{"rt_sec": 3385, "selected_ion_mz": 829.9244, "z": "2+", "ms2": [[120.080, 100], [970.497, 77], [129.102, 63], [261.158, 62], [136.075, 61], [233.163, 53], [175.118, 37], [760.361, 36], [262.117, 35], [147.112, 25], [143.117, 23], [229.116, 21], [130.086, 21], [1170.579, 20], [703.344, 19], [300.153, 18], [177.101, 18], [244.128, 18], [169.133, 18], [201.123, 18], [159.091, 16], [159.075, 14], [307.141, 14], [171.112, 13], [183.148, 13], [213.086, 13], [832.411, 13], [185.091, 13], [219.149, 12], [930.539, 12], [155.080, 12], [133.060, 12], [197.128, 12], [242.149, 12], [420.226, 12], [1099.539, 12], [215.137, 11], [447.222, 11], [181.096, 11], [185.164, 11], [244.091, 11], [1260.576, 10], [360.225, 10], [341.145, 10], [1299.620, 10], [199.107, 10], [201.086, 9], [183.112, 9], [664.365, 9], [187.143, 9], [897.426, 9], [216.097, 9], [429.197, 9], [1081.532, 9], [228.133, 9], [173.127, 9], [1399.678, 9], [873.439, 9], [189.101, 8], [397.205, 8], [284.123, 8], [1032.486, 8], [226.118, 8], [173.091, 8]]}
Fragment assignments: 147.112 [y1 +K], 307.141 [y2 +C[Carbamidomethyl]], 420.226 [y3 +L], 703.344 [y5 +PE[Carbamidomethyl]], 760.361 [y6 +G], 873.439 [y7 +L], 970.497 [y8 +P], 1099.539 [y9 +E], 1170.579 [y10 +A], 1299.620 [y11 +E], 261.158 [b2 +LF], 360.225 [b3 +V], 129.102 [y1-18], 130.086 [y1-17], 1081.532 [y9-18], 233.163 [a2], 143.117 [LG-28 internal], 155.080 [GP internal], 171.112 [LG internal], 173.091 [EA-28 internal], 201.086 [EA internal], 201.123 [VE-28 internal], 229.116 [VE internal], 284.123 [PE[Carbamidomethyl] internal], 300.153 [E[Carbamidomethyl]L internal], 341.145 [GPE[Carbamidomethyl] internal], 397.205 [PE[Carbamidomethyl]L internal], 429.197 [VEAE internal], 447.222 [FVEA internal], 664.365 [PLGPE[Carbamidomethyl]L internal], 120.080 [imm(F)]
Plausible peptides:
#1 LFVEAEPLGPE[Carbamidomethyl]LC[Carbamidomethyl]K (prob. 75%)
Observed mass: 1657.834 Da

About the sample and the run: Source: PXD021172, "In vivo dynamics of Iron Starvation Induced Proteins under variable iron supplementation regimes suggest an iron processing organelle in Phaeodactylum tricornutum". Sample species: Phaeodactylum tricornutum. Conditions of this sample: material: cells. Digest: trypsin. The instrument was Q Exactive Plus.